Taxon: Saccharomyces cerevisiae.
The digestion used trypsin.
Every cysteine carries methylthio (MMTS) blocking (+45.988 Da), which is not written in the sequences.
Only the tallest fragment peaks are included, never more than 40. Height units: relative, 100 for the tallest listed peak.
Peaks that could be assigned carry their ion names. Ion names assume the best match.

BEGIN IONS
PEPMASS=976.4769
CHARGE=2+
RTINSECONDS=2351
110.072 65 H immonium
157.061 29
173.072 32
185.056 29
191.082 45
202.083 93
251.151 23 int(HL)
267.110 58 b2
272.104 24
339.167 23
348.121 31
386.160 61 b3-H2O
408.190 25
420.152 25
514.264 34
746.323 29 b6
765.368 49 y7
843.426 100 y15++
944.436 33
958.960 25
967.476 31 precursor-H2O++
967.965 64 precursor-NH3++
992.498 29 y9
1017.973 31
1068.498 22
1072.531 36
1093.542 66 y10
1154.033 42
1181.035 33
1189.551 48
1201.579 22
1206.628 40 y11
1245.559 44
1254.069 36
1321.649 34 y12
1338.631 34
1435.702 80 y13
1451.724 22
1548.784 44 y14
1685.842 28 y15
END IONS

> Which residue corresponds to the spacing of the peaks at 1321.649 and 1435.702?
Gap of 114.053 observed, consistent with residue mass 114.043 for asparagine (N).

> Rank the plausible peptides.
HEHLNDITNLTNNFGGR, 99%

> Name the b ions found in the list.
b2 and b6.

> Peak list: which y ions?
y7, y9, y10, y11, y12, y13, y14 and y15.

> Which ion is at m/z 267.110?
That's b2 at m/z 267.110, in other words the first 2 residues (HE), charge 1+.

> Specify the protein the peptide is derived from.
Acetolactate synthase small subunit, mitochondrial (ILV6, P25605), residues 219 to 235.